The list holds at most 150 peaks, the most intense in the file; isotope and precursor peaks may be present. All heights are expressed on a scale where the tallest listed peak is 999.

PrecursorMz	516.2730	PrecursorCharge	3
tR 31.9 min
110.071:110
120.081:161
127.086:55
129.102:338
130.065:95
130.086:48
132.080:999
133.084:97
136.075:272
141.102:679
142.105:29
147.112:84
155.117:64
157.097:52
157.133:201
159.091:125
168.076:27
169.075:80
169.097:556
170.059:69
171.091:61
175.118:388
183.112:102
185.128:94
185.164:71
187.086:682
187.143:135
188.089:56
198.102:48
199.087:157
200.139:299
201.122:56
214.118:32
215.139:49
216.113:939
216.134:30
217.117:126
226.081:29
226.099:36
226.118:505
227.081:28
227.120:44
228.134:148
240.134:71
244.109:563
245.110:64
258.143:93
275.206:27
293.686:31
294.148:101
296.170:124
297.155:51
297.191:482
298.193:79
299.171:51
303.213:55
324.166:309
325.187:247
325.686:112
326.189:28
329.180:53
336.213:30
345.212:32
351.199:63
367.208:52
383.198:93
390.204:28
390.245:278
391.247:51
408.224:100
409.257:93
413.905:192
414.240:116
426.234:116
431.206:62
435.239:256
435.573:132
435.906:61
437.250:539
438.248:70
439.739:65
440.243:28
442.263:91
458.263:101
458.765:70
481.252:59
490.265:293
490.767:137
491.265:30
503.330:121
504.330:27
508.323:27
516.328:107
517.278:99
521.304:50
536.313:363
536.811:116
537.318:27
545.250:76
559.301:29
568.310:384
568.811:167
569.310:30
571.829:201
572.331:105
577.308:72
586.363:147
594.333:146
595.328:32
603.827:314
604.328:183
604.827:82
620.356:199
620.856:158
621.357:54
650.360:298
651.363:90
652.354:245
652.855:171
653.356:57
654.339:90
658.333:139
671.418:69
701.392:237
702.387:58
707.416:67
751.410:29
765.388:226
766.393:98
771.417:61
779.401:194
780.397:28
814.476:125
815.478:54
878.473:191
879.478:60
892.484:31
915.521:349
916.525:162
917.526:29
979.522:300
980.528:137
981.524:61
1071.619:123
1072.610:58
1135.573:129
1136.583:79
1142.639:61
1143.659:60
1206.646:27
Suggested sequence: GWPAGVTLDM(+15.99)ISKR
P(correct): 99%
Other candidates: none
Formula: C68H111N19O20S; Error: -0.1 ppm; Backbone bonds with an ion: 11 of 13; Species: Homo sapiens; Measured neutral mass: 1545.797 Da; Residues whose order the peaks leave open: G1-W2, G5-V6
Peak assignments:
175.118  y1
303.213  y2
390.245  y3
503.330  y4
650.360  y5
765.388  y6
383.198  y6++
878.473  y7
439.739  y7++
979.522  y8
490.265  y8++
568.310  y10++
1206.646  y11
603.827  y11++
652.354  y12++
435.239  y12+++
244.109  b2
586.363  y5-CH4SO
701.392  y6-CH4SO
351.199  y6-CH4SO++
814.476  y7-CH4SO
915.521  y8-CH4SO
458.263  y8-CH4SO++
481.252  y8-H2O++
1071.619  y10-CH4SO
536.313  y10-CH4SO++
559.301  y10-H2O++
571.829  y11-CH4SO++
620.356  y12-CH4SO++
226.099  b2-H2O
216.113  a2
226.118  int. PAG
228.134  int. AGV
240.134  int. GVT-H2O
258.143  int. GVT
325.187  int. PAGV
329.180  int. AGVT
426.234  int. PAGVT
159.091  imm. W
217.117  a2 M+1
227.120  int. PAG M+1
245.110  b2 M+1
326.189  int. PAGV M+1
391.247  y3 M+1
435.573  y12+++ M+1
435.906  y12+++ M+2
440.243  y7++ M+1
458.765  y8-CH4SO++ M+1
490.767  y8++ M+1
491.265  y8++ M+2
504.330  y4 M+1
536.811  y10-CH4SO++ M+1
568.811  y10++ M+1
569.310  y10++ M+2
572.331  y11-CH4SO++ M+1
604.328  y11++ M+1
604.827  y11++ M+2
620.856  y12-CH4SO++ M+1
621.357  y12-CH4SO++ M+2
651.363  y5 M+1
652.855  y12++ M+1
653.356  y12++ M+2
766.393  y6 M+1
815.478  y7-CH4SO M+1
879.478  y7 M+1
916.525  y8-CH4SO M+1
917.526  y8-CH4SO M+2
980.528  y8 M+1
981.524  y8 M+2

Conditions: The sample originates from Homo sapiens. Sample conditions: material: urine; clinical group: healthy; extract: protein fraction (ultrafiltration retentate, digested); fraction: fraction 6; method: LC-MS/MS, Q Exactive. Fragmentation type: HCD.